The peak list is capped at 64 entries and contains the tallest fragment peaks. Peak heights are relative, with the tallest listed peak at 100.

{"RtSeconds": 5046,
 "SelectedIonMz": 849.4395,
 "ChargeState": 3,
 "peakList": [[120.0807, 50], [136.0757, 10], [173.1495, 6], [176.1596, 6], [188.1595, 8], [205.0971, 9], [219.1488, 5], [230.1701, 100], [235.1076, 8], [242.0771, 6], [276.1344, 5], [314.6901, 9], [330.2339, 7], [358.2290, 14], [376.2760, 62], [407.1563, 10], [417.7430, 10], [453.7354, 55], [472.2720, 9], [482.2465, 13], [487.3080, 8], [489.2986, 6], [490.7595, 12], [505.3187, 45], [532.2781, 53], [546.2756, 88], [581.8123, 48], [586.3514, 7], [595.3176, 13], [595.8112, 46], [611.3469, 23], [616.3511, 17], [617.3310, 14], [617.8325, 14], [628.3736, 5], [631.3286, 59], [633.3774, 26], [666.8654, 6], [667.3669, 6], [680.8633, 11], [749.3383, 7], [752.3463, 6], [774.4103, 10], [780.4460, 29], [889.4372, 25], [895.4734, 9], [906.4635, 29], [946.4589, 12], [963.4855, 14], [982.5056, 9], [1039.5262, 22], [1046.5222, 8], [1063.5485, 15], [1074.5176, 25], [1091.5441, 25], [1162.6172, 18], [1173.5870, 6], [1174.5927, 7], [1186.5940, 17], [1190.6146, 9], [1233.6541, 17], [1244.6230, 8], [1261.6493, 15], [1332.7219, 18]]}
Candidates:
1. [TMT6plex]-QNRYDGQVAVFGSDFQEK[TMT6plex], secure
Theoretical neutral mass: 2545.2967 Da
Precursor error: -0.0 ppm
Cleavages seen: 16 of 17
Precursor neutral mass: 2545.297 Da
Stretches of unproven order: Y4-D5
Fragment matches: 230.1701 is tag ion, 546.2756 is b7^2, 376.2760 is y1, 631.3286 is b9^2, 453.7354 is b5^2, 120.0807 is immonium F, 595.8112 is b8^2, 505.3187 is y2, 780.4460 is y4, 906.4635 is b5, 633.3774 is y3, 1074.5176 is b7-NH3, 1091.5441 is b7, 889.4372 is b5-NH3, 611.3469 is b3-NH3, 1039.5262 is y7, 1162.6172 is a8, 1233.6541 is a9, 616.3511 is y3-NH3, 1186.5940 is y8, 1261.6493 is b9, 1063.5485 is a7, 358.2290 is b1, 963.4855 is b6, 482.2465 is b6^2, 946.4589 is b6-NH3, 680.8633 is b10^2, 407.1563 is int. FGSD, 136.0757 is immonium Y, 774.4103 is b4-NH3, 1190.6146 is b8, 472.2720 is b2, 895.4734 is y5, 314.6901 is b3^2, 982.5056 is y6, 205.0971 is int. FG, 487.3080 is y2-H2O, 1244.6230 is b9-NH3, 1174.5927 is b8-NH3 isotope, 330.2339 is a1, 1173.5870 is b8-NH3, 276.1344 is int. FQ, 628.3736 is b3

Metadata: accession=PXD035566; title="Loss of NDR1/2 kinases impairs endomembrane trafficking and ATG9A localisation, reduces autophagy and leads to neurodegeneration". The sample derives from Mus musculus. The digesting enzyme was trypsin. Measured on Orbitrap Eclipse (HCD).